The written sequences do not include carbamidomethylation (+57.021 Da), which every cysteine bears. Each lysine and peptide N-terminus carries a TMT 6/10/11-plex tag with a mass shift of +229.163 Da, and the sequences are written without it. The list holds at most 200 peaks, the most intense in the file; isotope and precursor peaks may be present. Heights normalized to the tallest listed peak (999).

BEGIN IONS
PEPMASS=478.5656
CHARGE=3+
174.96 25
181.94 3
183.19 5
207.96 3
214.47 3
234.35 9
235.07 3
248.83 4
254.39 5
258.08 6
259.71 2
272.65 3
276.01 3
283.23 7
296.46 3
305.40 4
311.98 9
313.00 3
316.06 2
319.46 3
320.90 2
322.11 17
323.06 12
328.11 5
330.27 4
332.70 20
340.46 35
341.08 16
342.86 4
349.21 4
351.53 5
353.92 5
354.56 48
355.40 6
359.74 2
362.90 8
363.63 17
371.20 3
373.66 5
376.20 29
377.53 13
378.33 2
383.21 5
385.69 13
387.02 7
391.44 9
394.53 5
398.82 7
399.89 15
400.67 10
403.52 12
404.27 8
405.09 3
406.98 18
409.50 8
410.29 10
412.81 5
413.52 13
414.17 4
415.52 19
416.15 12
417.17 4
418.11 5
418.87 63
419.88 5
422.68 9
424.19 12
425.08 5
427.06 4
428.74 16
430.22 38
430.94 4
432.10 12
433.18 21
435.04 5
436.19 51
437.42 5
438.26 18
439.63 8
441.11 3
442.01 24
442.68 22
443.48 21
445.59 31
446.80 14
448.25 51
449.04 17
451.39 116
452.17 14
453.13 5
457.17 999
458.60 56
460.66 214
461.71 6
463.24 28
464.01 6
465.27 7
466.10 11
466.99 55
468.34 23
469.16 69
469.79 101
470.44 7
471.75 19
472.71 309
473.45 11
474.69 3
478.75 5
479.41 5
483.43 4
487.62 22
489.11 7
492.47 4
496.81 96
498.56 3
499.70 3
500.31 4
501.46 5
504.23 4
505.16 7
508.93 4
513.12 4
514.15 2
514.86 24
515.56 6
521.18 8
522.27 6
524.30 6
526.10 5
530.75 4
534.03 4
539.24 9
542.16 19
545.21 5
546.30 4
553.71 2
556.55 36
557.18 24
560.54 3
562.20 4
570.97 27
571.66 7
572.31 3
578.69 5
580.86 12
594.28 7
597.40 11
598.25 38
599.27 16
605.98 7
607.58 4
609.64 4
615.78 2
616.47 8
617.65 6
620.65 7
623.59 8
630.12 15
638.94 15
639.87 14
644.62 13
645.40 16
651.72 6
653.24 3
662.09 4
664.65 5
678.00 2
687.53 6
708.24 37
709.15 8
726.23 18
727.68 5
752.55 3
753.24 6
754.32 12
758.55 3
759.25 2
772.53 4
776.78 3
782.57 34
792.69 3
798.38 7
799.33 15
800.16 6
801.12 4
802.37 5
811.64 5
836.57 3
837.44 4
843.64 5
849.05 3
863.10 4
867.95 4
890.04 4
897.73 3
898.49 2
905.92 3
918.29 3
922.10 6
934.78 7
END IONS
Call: LNNHQM[Oxidation]EM[Oxidation]R (99%)
Mods: oxidation on M6 and oxidation on M8 | Chemical formula: C54[13C]4H97N18[15N]O19S2 | Calculated mass: 1432.6754 Da | Share of listed intensity explained: 42% | Backbone bonds with an ion: 5 of 8 | Observed mass: 1432.675 Da
Fragment ions: 457.17 [b2], 472.71 [precursor-H2O+++], 451.39 [y3], 418.87 [b5++], 598.25 [y4], 708.24 [b4], 174.96 [y1], 433.18 [y3-H2O], 599.27 [y4 isotope], 709.15 [b4 isotope]

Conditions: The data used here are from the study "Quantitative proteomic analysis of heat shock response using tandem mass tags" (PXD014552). In terms of species, the sample is from Saccharomyces cerevisiae. Expect fragment mass errors of up to 0.5 m/z.